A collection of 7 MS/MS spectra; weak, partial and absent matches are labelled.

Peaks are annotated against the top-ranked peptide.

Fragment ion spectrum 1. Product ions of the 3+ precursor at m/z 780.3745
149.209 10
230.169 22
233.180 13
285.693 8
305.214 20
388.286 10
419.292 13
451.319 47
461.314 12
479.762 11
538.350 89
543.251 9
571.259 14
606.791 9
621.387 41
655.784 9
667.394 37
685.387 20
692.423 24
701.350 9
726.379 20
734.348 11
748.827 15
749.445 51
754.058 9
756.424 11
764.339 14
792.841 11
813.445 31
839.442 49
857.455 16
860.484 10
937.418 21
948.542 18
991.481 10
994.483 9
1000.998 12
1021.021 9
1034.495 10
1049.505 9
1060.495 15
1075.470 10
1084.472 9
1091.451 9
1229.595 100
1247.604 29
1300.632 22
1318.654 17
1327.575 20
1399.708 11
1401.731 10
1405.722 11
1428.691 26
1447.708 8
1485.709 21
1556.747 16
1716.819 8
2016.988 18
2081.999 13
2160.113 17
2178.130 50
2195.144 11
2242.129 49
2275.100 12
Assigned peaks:
  451.319 y1 +K[+304.2071]
  538.350 y2 +S
  685.387 y3 +M[+15.9949]
  756.424 y4 +A
  813.445 y5 +G
  461.314 b1 +[+304.2071]-R
  937.418 b5
  571.259 b7^2 +FG
  1327.575 b9 +AD
  621.387 y3-CH4SO
  692.423 y4-CH4SO
  749.445 y5-CH4SO
  948.542 y7-CH4SO
  667.394 b3-H3PO4
  839.442 b5-H3PO4
  1229.595 b9-H3PO4
  1300.632 b10-H3PO4
  1428.691 b11-H3PO4
  1485.709 b12-H3PO4
  1556.747 b13-H3PO4
  305.214 cleaved tag
Candidate peptides:
#1 [+304.2071]-RHS[+79.9663]GDFGADAQGAM[+15.9949]SK[+304.2071], probability 40%
Measured neutral mass: 2338.102 Da

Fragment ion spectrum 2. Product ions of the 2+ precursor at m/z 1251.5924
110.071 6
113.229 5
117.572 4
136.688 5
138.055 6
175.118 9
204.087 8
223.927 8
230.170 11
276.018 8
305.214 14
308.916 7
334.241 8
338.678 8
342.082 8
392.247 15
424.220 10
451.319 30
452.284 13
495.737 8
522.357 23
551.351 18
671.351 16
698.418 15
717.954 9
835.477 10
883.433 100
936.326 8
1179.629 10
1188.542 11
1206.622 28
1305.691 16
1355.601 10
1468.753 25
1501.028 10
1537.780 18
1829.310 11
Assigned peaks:
  451.319 y1 +K[+304.2071]
  522.357 y2 +A
  671.351 y3 +C[+45.9877]
  883.433 y5 +PD
  452.284 b1 +[+304.2071]-F
  551.351 b2 +V
  698.418 b3 +F
  835.477 b4 +H
  1206.622 b7 +NEQ
  1305.691 b8 +V
  1468.753 b9 +Y
  110.071 Imm-H
  305.214 cleaved tag
Candidate peptides:
#1 [+304.2071]-FVFHNEQVYC[+45.9877]PDC[+45.9877]AK[+304.2071] at M+2, probability 90%
From protein: Four and a half LIM domains protein 1 (Fhl1, P97447) | Measured neutral mass: 2501.170 Da (M+2 peak)

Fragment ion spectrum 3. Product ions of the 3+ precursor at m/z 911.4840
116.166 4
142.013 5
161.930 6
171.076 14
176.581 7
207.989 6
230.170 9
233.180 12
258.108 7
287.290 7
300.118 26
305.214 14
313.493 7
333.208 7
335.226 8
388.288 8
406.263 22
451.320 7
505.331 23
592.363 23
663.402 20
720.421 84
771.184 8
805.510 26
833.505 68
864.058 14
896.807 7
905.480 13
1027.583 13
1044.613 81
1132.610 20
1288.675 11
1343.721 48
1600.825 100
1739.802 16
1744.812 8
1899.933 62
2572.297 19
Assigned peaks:
  451.320 y1 +K[+304.2071]
  1044.613 y7
  1343.721 y10 +P[+15.9949]GE
  1600.825 y13 +P[+15.9949]GS
  1899.933 y16 +P[+15.9949]GE
  406.263 b1 +[+304.2071]-T
  505.331 b2 +V
  592.363 b3 +S
  663.402 b4 +A
  720.421 b5 +G
  833.505 b6 +I
  1132.610 b9 +P[+15.9949]GE
  1027.583 y7-NH3
  805.510 a6
  905.480 precursor-H2O^3
  171.076 internal-P[+15.9949]G
  258.108 internal-P[+15.9949]GS
  300.118 internal-P[+15.9949]GE
  305.214 cleaved tag
Candidate peptides:
#1 [+304.2071]-TVSAGIP[+15.9949]GEP[+15.9949]GSP[+15.9949]GEP[+15.9949]GPP[+15.9949]GRK[+304.2071], probability 35%
Measured neutral mass: 2731.430 Da

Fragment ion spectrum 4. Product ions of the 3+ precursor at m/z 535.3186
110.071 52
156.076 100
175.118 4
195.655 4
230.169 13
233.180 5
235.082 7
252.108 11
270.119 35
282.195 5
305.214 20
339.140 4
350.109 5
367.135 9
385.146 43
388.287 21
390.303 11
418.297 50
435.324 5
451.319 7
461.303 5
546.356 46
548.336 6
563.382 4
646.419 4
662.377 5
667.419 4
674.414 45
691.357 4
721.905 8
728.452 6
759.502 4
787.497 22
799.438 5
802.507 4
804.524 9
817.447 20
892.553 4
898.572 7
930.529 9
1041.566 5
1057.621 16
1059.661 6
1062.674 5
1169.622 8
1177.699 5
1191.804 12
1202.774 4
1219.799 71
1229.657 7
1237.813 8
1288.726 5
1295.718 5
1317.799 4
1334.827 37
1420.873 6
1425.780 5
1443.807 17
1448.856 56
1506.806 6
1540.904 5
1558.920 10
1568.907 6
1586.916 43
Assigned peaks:
  156.076 y1 +H
  270.119 y2 +N
  385.146 y3 +N[+0.9840]
  817.447 y4 +K[+304.2071]
  930.529 y5 +L
  418.297 b1 +[+304.2071]-I
  546.356 b2 +Q
  674.414 b3 +Q
  787.497 b4 +L
  1219.799 b5 +K[+304.2071]
  1334.827 b6 +N[+0.9840]
  1448.856 b7 +N
  252.108 y2-H2O
  367.135 y3-H2O
  799.438 y4-H2O
  1041.566 y6-NH3
  1169.622 y7-NH3
  1202.774 b5-NH3
  1317.799 b6-NH3
  390.303 a1
  646.419 a3
  759.502 a4
  1191.804 a5
  1420.873 a7
  548.336 internal-K[+304.2071]N[+0.9840]
  662.377 internal-K[+304.2071]N[+0.9840]N
  802.507 internal-QQLK[+304.2071]
  110.071 Imm-H
  305.214 cleaved tag
Candidate peptides:
#1 [+304.2071]-IQQLK[+304.2071]N[+0.9840]NH, probability 99%
From protein: ATPase inhibitor, mitochondrial (Atp5if1, O35143) | Measured neutral mass: 1602.934 Da

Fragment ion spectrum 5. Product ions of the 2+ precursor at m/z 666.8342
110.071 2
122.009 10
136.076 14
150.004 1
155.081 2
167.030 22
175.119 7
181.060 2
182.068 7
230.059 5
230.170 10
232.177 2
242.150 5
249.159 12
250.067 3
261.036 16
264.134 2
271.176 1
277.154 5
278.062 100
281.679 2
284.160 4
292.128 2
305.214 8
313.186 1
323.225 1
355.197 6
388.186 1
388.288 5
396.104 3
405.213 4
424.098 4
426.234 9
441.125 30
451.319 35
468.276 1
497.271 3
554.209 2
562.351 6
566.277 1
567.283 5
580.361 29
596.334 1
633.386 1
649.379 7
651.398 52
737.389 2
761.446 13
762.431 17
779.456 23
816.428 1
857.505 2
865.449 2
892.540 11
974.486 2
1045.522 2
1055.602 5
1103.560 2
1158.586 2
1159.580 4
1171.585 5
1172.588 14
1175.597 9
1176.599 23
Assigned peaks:
  451.319 y1 +K[+304.2071]
  580.361 y2 +E
  651.398 y3 +A
  779.456 y4 +Q
  892.540 y5 +L
  1055.602 y6 +Y
  278.062 b2 +C[+45.9877]Q
  441.125 b3 +Y
  554.209 b4 +L
  562.351 y2-H2O
  633.386 y3-H2O
  761.446 y4-H2O
  762.431 y4-NH3
  261.036 b2-NH3
  424.098 b3-NH3
  122.009 a1
  250.067 a2
  242.150 internal-LQ
  249.159 internal-YL-CO
  264.134 internal-QY-CO
  277.154 internal-YL
  292.128 internal-QY
  313.186 internal-LQA
  405.213 internal-QYL
  136.076 Imm-Y
  305.214 cleaved tag
Candidate peptides:
#1 C[+45.9877]QYLQAEK[+304.2071], probability 90%
From protein: Myosin-9 (Myh9, Q8VDD5) | Measured neutral mass: 1331.654 Da

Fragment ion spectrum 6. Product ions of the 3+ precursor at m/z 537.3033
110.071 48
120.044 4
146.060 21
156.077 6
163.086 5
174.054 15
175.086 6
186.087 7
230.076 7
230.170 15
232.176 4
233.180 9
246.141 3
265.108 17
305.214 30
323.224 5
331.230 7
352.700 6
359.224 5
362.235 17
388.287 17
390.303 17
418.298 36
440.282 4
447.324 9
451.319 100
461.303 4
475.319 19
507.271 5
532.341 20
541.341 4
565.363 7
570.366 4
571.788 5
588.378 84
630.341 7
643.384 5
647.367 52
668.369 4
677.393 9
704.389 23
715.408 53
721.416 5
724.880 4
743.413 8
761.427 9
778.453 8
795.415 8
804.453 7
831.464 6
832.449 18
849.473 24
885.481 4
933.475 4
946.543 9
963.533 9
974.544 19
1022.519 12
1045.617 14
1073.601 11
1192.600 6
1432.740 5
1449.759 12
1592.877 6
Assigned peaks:
  451.319 y1 +K[+304.2071]
  588.378 y2 +H
  778.453 y3 +W[+3.9949]
  963.533 y5 +GQ
  1192.600 y7 +ND
  418.298 b1 +[+304.2071]-I
  532.341 b2 +N
  647.367 b3 +D
  704.389 b4 +G
  832.449 b5 +Q
  1022.519 b6 +W[+3.9949]
  570.366 y2-H2O
  761.427 y3-NH3
  630.341 b3-NH3
  390.303 a1
  804.453 a5
  186.087 internal-GQ
  230.076 internal-ND
  110.071 Imm-H
  305.214 cleaved tag
Candidate peptides:
#1 [+304.2071]-INDGQW[+3.9949]HK[+304.2071], probability 90%
From protein: Laminin subunit alpha-2 (Lama2, Q60675) | Measured neutral mass: 1608.888 Da

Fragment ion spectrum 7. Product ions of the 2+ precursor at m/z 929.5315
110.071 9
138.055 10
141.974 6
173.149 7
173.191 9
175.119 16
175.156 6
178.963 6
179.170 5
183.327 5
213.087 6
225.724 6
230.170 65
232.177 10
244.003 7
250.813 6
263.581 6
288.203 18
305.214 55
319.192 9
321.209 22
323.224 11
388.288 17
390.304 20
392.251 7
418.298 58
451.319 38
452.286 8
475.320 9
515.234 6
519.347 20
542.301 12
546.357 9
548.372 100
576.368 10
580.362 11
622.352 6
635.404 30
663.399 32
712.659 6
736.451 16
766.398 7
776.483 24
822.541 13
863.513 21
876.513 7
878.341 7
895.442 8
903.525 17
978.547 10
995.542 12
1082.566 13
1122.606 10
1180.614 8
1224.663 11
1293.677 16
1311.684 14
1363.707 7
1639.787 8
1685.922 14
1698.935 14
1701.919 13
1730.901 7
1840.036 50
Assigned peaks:
  451.319 y1 +K[+304.2071]
  548.372 y2 +P
  635.404 y3 +S
  736.451 y4 +T
  995.542 y6 +GW[+15.9949]
  418.298 b1 +[+304.2071]-L
  519.347 b2 +T
  576.368 b3 +G
  663.399 b4 +S
  776.483 b5 +L
  863.513 b6 +S
  1122.606 b8 +GW[+15.9949]
  390.304 a1
  305.214 cleaved tag
Candidate peptides:
#1 [+304.2071]-LTGSLSGW[+15.9949]TSPK[+304.2071], probability 75%
Measured neutral mass: 1857.048 Da

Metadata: The material is from Mus musculus. Protease for the digest: trypsin. Acquisition was done on Orbitrap Fusion Lumos.